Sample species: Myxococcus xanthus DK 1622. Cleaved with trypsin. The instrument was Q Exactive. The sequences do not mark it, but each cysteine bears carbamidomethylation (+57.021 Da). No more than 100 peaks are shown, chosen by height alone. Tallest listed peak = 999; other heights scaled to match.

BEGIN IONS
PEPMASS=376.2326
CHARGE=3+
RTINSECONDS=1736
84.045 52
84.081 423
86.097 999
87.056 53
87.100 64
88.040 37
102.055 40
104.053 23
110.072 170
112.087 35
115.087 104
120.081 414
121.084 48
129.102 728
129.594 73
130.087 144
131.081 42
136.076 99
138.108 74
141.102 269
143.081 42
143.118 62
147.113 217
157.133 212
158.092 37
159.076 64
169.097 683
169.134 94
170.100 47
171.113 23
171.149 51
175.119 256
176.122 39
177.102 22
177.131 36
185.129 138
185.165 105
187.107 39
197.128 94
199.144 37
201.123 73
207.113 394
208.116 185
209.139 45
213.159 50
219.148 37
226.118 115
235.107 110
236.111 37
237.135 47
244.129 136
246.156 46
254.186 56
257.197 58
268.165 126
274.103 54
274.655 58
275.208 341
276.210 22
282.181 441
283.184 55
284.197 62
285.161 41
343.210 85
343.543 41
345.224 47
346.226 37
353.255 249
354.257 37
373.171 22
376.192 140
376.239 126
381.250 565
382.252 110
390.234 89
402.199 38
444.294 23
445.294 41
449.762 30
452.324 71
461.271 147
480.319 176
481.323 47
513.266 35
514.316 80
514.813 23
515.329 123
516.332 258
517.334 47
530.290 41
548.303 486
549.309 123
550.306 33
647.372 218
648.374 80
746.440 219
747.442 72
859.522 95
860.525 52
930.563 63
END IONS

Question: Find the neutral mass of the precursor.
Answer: Taking the proton mass 1.00728 off the m/z and then multiplying by 3 gives 1125.676 Da.

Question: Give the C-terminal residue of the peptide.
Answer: K = lysine.

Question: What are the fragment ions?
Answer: 147.11 (y_1) | 275.21 (y_2) | 138.11 (y_2 2+) | 390.23 (y_3) | 461.27 (y_4) | 548.30 (y_5) | 274.66 (y_5 2+) | 647.37 (y_6) | 746.44 (y_7) | 859.52 (y_8) | 930.56 (y_9) | 343.21 (y_10 3+) | 197.13 (b_2) | 268.17 (b_3) | 381.25 (b_4) | 480.32 (b_5) | 129.10 (y_1-H2O) | 130.09 (y_1-NH3) | 257.20 (y_2-H2O) | 129.59 (y_2-NH3 2+) | 187.11 (y_3-NH3 2+) | 530.29 (y_5-H2O) | 169.13 (a_2) | 353.26 (a_4) | 452.32 (a_5) | 274.10 (internal-SAD) | 282.18 (internal-PAI) | 284.20 (internal-AIV) | 373.17 (internal-VSAD) | 402.20 (internal-SADK) | 84.08 (immonium K-NH3) | 86.10 (immonium L/I) | 88.04 (immonium D) | 87.10 (immonium L/I iso1) | 276.21 (y_2 iso1) | 283.18 (internal-PAI iso1) | 343.54 (y_10 3+ iso1) | 354.26 (a_4 iso1) | 382.25 (b_4 iso1) | 481.32 (b_5 iso1) | 549.31 (y_5 iso1) | 648.37 (y_6 iso1) | 747.44 (y_7 iso1) | 860.53 (y_8 iso1)

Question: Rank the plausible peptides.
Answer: VPAIVVSADKK
Confidence: near certain